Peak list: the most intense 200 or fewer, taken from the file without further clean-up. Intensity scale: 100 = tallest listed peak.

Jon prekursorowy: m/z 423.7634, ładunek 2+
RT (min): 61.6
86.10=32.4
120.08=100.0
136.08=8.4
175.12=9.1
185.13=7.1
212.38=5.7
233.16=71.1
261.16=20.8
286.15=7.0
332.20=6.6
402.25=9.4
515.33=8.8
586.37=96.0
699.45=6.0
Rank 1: FLALVQR
Conf.: 99%
Competing matches: n/a
PTMs: none
Elemental formula: C40H67N11O9
Explained intensity: 96%
Cleavages seen: 5 of 6
Neutral mass: 845.512 Da
Fragment ions: 86.10: immonium L/I; 120.08: immonium F; 175.12: y1; 185.13: internal LA; 233.16: a2; 261.16: b2; 286.15: y2-NH3; 332.20: b3; 402.25: y3; 515.33: y4; 586.37: y5; 699.45: y6

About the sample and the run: This sample is of Microbacterium sp. origin. Shotgun proteomics of the bacterium Microbacterium sp. Viu2A exposed to 10 µM uranyl nitrate versus an unexposed control. Cells were sampled 30 min, 4 h and 24 h after exposure, and proteins were identified against a database derived from the strain's complete genome. Sample details: strain: Viu2A. Digestion of the proteins employed trypsin. The mass spectrometer was Q Exactive HF.